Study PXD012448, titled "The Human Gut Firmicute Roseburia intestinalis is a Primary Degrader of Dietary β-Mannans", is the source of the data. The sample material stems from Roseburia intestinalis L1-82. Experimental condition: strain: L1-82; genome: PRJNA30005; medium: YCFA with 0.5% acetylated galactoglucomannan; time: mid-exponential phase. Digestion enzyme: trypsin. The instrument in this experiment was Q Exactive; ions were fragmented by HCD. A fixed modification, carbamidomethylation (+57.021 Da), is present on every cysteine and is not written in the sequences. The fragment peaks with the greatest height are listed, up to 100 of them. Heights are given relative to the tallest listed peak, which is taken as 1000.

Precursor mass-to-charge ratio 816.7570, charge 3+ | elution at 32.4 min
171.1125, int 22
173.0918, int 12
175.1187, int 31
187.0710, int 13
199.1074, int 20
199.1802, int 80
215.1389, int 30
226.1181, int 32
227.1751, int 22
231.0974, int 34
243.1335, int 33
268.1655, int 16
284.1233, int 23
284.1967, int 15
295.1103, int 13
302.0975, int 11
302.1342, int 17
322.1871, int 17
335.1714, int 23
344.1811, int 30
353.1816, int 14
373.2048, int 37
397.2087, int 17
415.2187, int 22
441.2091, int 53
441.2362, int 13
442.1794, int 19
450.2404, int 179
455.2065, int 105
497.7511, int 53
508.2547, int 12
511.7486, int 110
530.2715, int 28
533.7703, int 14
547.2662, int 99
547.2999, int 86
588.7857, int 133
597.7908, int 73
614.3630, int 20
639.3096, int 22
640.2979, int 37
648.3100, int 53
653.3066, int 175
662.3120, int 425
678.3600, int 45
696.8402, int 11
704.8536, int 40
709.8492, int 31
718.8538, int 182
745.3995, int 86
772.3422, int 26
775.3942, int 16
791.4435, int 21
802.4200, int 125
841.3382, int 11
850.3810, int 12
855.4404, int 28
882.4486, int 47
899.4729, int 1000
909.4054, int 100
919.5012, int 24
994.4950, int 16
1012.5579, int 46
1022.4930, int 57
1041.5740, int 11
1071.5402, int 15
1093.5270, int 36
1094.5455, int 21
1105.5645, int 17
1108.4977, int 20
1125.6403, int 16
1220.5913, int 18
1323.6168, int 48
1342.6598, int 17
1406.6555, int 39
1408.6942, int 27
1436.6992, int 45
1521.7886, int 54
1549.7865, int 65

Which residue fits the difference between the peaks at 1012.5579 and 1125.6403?
The spacing comes out at 113.0824. That corresponds to leucine or isoleucine (L/I), residue mass 113.0841.

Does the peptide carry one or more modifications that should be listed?
No modification to report.

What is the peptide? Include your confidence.
LEEERDHIATELIPGPTPQFR [0.99]

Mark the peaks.
m/z 175.1187: y1
m/z 322.1871: y2
m/z 547.2999: y4
m/z 745.3995: y6
m/z 373.2048: y6²⁺
m/z 802.4200: y7
m/z 899.4729: y8
m/z 1012.5579: y9
m/z 1125.6403: y10
m/z 243.1335: b2
m/z 772.3422: b6
m/z 909.4054: b7
m/z 455.2065: b7²⁺
m/z 1022.4930: b8
m/z 511.7486: b8²⁺
m/z 1093.5270: b9
m/z 547.2662: b9²⁺
m/z 597.7908: b10²⁺
m/z 1323.6168: b11
m/z 662.3120: b11²⁺
m/z 1436.6992: b12
m/z 718.8538: b12²⁺
m/z 1549.7865: b13
m/z 775.3942: b13²⁺
m/z 530.2715: y4-NH3
m/z 882.4486: y8-NH3
m/z 441.2362: y8-H2O²⁺
m/z 639.3096: b5-H2O
m/z 640.2979: b5-NH3
m/z 588.7857: b10-H2O²⁺
m/z 653.3066: b11-H2O²⁺
m/z 709.8492: b12-H2O²⁺
m/z 215.1389: a2
m/z 344.1811: a3
m/z 994.4950: a8
m/z 1521.7886: a13
m/z 171.1125: internal-PT-CO
m/z 173.0918: internal-AT
m/z 199.1074: internal-PT
m/z 199.1802: internal-LI-CO
m/z 226.1181: internal-PQ
m/z 227.1751: internal-LI
m/z 231.0974: internal-TE
m/z 268.1655: internal-IPG
m/z 284.1233: internal-ATE-H2O
m/z 302.1342: internal-ATE
m/z 353.1816: internal-PGPT
m/z 415.2187: internal-IATE

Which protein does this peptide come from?
Iron hydrogenase 1 (RIL182_02332, A0AAQ2Z6R5), residues 27 to 47 (other genes whose proteins hold it: 1).

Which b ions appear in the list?
b2, b6, b7, b8, b9, b10, b11, b12 and b13.

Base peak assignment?
The m/z 899.4729 peak is y8, meaning the last 8 residues (PGPTPQFR), charge 1+.